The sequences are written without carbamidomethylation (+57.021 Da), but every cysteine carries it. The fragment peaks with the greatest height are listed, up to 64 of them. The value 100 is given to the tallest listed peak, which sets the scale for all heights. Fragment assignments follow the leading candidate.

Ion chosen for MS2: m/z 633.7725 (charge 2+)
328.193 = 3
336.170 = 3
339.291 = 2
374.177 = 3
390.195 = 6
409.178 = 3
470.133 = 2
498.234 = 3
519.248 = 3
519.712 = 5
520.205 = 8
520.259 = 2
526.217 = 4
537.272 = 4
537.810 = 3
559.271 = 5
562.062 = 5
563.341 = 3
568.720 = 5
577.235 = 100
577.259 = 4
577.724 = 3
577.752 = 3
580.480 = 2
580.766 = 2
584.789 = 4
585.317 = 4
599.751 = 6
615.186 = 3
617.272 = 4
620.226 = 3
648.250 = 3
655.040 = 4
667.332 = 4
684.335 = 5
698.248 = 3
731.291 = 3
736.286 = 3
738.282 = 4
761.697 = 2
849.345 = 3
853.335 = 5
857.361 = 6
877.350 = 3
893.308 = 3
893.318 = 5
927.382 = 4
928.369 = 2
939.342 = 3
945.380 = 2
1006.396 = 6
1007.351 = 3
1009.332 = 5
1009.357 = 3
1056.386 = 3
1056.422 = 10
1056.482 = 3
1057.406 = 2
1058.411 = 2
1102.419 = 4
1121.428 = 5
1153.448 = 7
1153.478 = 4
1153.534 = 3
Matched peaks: 390.195 = y3 +ENK, 537.272 = y4 +F, 684.335 = y5 +F, 927.382 = y6 +Y[Phospho], 1056.422 = y7 +E, 1153.448 = y8 +P, 577.235 = y8 2+, 877.350 = b6, 1006.396 = b7 +E, 519.248 = y4-H2O, 519.712 = y7-H2O 2+, 568.720 = y8-NH3 2+, 1102.419 = b8-H2O, 584.789 = precursor-H3PO4 2+, 470.133 = int PEY[Phospho], 893.308 = int PEY[Phospho]FFE
Best candidate: LPEY[Phospho]FFENK
Reliability: probable
Mods: phosphorylation on Y4 | Monoisotopic mass: 1265.5370 Da | Precursor error: -5.1 ppm | Intensity explained: 50% | From protein: Fanconi anemia group D2 protein (FANCD2, Q9BXW9) | Organism: Homo sapiens | Stretches of unproven order: N8-K9

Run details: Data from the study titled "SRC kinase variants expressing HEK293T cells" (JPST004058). The origin of the sample is Homo sapiens. Experimental condition: strain: HEK293T; material: cell lysate; extract: TiO2 phosphopeptide enrichment. The digest was prepared with trypsin.